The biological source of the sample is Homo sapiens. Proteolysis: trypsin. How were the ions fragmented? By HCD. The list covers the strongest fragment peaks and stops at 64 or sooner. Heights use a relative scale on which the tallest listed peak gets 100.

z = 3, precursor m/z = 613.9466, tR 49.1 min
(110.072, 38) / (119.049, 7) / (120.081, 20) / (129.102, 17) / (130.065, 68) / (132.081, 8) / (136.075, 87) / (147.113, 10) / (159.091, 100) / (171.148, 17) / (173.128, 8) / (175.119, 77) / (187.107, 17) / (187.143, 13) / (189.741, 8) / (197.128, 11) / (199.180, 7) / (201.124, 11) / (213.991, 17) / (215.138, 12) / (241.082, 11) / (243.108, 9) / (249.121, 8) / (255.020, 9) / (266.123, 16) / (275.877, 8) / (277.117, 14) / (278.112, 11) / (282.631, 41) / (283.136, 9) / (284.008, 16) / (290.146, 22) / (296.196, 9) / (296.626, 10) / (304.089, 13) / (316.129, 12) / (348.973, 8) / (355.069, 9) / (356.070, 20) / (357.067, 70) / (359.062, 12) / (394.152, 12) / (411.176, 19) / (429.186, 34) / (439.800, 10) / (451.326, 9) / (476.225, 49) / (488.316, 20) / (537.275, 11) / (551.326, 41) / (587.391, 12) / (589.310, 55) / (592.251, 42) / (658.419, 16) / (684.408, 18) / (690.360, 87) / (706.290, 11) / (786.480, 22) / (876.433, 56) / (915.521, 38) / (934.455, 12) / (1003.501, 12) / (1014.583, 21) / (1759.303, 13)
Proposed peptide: HQYYNQEWTLWDR as its M+1 isotope
Reliability: good, 90%
Lower-ranked matches: none in contention
Modified residues: none | Matched intensity: 51% | Cleavages seen: 10 of 12 | Source protein: Ubiquitin-like modifier-activating enzyme 1 (UBA1, P22314) | Location: 945-957 | Organism: Homo sapiens | Measured neutral mass: 1838.818 Da (M+1 peak)
Peak annotations: 110.072 = imm. H; 136.075 = imm. Y; 159.091 = imm. W; 175.119 = y1; 187.143 = internal TL-28; 197.128 = internal TL-18; 215.138 = internal TL; 243.108 = internal NQ; 266.123 = b2; 278.112 = internal YN; 290.146 = y2; 296.626 = b4^2; 316.129 = internal EW; 411.176 = b3-18; 429.186 = b3; 476.225 = y3; 589.310 = y4; 592.251 = b4; 690.360 = y5; 706.290 = b5; 876.433 = y6